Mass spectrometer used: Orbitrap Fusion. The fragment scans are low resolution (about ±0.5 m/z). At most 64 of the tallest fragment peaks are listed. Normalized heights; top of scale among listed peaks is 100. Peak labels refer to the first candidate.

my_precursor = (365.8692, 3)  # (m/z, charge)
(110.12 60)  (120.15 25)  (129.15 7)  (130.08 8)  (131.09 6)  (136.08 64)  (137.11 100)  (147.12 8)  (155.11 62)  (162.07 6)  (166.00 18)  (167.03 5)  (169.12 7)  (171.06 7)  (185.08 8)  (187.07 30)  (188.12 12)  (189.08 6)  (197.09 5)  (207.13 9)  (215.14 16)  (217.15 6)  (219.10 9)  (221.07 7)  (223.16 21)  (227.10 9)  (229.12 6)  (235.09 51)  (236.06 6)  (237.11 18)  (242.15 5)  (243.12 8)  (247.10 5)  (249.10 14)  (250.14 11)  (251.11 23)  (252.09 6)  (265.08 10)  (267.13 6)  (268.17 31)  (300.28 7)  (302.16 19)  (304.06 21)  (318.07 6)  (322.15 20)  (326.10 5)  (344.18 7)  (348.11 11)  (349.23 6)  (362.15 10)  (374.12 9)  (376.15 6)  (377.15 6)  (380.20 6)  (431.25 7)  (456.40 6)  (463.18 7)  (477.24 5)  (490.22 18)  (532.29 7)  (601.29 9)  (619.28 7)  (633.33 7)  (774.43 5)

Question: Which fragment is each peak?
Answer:
155.11  y1 +K[Label:13C(6)15N(2)]
268.17  y2 +L
431.25  y3 +Y
532.29  y4 +T
774.43  y6 +IE
456.40  y7(2+) +H
185.08  b2 +SP
322.15  b3 +H
137.11  y1-H2O
251.11  y2-NH3
304.06  b3-H2O
110.12  immonium H
136.08  immonium Y

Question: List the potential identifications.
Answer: SPHIETYLK[Label:13C(6)15N(2)] - 0.99

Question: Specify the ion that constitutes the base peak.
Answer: That peak, m/z 137.11, is y1-H2O: the last residue (K), charge 1+ after loss of water.

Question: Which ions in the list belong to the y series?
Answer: y1, y2, y3, y4, y6 and y7.

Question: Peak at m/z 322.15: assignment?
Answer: Ion b3 is the peak at m/z 322.15: the first 3 residues (SPH), charge 1+.

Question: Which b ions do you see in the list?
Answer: b2 and b3.